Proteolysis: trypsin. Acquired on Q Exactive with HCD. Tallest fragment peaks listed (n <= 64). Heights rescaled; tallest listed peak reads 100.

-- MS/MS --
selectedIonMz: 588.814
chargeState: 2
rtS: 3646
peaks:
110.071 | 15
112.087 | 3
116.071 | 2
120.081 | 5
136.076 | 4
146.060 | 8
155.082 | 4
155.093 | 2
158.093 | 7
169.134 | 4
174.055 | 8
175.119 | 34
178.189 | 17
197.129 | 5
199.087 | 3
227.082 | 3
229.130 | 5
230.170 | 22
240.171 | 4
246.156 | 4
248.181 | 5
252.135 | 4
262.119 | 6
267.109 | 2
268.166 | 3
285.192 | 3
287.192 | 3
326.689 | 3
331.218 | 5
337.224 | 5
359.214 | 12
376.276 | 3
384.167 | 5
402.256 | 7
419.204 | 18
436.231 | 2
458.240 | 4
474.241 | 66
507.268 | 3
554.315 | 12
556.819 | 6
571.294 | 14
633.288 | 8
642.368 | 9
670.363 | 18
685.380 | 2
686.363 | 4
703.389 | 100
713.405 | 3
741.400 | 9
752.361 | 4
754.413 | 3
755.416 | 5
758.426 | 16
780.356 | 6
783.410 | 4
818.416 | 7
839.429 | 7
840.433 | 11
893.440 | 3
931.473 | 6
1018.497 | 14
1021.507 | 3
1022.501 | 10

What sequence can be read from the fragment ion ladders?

Neutral precursor mass: 1175.613 Da, from m/z 588.814 at charge 2+.

Reading from the C-terminal end, the y series starts at water plus a proton (19.018):
y1 175.119: +156.101 = R
y2 246.156: +71.037 = A
y3 436.231: +190.075 = W(+3.99)
y4 507.268: +71.037 = A
y6 703.389: +196.121 = perhaps P + V (order unknown)
y7 818.416: +115.027 = D
Remaining mass between the last y ion and MH+: 358.20 = E with the terminal +229.16

b ions in order from the N-terminus, measured from a proton (1.007):
b1 359.214: +358.207 = E with the terminal +229.16
b2 474.241: +115.027 = D
b3 571.294: +97.053 = P
b4 670.363: +99.069 = V
b5 741.400: +71.037 = A
b6 931.473: +190.073 = W(+3.99)
The gap from the last b ion to the whole peptide (MH+, less water) is 227.14, which corresponds to perhaps A + R, or L/I + N, or Q + V (order unknown)

(tmt)-EDPVAW(kyn)AR matches; calculated mass 1175.614 Da.

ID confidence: highly likely, 90%
Interpreted peaks: 703.389 -> y6, 474.241 -> b2, 175.119 -> y1, 230.170 -> cleaved tag, 670.363 -> b4, 419.204 -> y3-NH3, 571.294 -> b3, 359.214 -> b1, 741.400 -> b5, 642.368 -> a4, 818.416 -> y7, 158.093 -> y1-NH3, 931.473 -> b6, 262.119 -> AW(kyn) internal, 331.218 -> a1, 229.130 -> y2-NH3, 197.129 -> PV internal, 246.156 -> y2, 169.134 -> PV-CO internal, 686.363 -> y6-NH3, 458.240 -> PVAW(kyn) internal, 507.268 -> y4, 268.166 -> PVA internal, 112.087 -> Imm-R-NH3, 713.405 -> a5, 436.231 -> y3